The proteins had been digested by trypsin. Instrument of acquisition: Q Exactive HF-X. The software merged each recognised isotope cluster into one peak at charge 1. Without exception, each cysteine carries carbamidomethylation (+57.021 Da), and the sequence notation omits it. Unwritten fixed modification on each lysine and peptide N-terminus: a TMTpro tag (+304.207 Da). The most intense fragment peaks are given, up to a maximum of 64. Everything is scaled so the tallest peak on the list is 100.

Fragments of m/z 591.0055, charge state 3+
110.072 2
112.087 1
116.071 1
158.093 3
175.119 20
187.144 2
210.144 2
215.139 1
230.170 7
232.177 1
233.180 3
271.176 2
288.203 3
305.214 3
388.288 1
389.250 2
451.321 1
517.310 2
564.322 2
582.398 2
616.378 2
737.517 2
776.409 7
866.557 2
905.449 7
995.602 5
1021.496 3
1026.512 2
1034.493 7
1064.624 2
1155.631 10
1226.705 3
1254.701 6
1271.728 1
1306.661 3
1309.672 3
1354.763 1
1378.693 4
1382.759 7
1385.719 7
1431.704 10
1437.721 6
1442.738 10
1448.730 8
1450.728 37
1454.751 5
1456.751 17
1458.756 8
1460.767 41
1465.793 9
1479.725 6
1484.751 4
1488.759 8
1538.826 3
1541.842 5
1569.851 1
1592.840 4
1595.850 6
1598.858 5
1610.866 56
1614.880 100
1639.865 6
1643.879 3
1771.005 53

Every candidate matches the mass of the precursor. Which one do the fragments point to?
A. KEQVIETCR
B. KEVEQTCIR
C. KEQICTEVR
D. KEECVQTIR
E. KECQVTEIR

KEECVQTIR, candidate D. Matching the b and y ions to the spectrum gives 5 for A, 6 for B, 5 for C, 14 for D and 7 for E.

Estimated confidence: 99%
Peak labels: p = 1771.005, y1 = 175.119, b4 = 1155.631, b7-H2O = 1465.793, y6 = 776.409, y8 = 1034.493, y7 = 905.449, b6 = 1382.759, b5 = 1254.701, b3 = 995.602, whole tag = 305.214, a5 = 1226.705, y2 = 288.203, y1-NH3 = 158.093, y4 = 517.310, y5 = 616.378, y3 = 389.250, b1 = 737.517, y2-NH3 = 271.176, b2 = 866.557, a6 = 1354.763, R-NH3 immonium = 112.087